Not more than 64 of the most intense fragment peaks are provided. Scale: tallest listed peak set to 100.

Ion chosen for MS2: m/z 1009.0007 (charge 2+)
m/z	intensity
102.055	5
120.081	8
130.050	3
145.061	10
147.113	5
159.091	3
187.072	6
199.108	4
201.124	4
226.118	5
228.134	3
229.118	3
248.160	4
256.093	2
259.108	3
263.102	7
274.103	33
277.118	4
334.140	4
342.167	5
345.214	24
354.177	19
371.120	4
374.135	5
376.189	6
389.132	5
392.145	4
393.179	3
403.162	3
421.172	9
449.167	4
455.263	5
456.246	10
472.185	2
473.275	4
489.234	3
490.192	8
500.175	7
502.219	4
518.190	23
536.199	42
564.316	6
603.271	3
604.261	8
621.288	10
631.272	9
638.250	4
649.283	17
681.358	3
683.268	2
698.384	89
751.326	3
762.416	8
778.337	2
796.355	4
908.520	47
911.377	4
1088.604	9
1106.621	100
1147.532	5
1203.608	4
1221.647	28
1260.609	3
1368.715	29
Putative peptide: SGEFDIFDPTPLPQQPTK, confident, 99%
Modified residues: none; Monoisotopic mass: 2015.9840 Da; Error: +1.4 ppm; Intensity explained: 88%; Protein's organism: Trypanosoma brucei; Order taken from the database: S1-G2, P9-T10, P11-L12, P13-Q14
Fragment matches:
147.113 y1
248.160 y2
345.214 y3
473.275 y4
698.384 y6
908.520 y8
1106.621 y10
1221.647 y11
1368.715 y12
145.061 b2
274.103 b3
421.172 b4
536.199 b5
649.283 b6
796.355 b7
911.377 b8
455.263 y4-18
456.246 y4-17
681.358 y6-17
1088.604 y10-18
256.093 b3-18
403.162 b4-18
518.190 b5-18
631.272 b6-18
778.337 b7-18
393.179 a4
621.288 a6
187.072 internal-GE
199.108 internal-PT
201.124 internal-DI-28
226.118 internal-PQ
229.118 internal-DI
259.108 internal-EF-18
263.102 internal-FD
277.118 internal-EF
334.140 internal-GEF
354.177 internal-PQQ
374.135 internal-EFD-18
376.189 internal-FDI
392.145 internal-EFD
449.167 internal-GEFD
564.316 internal-PLPQQ
102.055 Imm-E
120.081 Imm-F

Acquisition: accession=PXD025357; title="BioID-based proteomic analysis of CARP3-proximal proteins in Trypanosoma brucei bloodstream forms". Derived from Trypanosoma brucei. Experimental condition: material: cells; time: bloodstream form. Cleaved with trypsin. Tandem mass spectra were obtained on Q Exactive. The peak lists were processed by MaxQuant, which moves fragments of known charge to their 1+ m/z.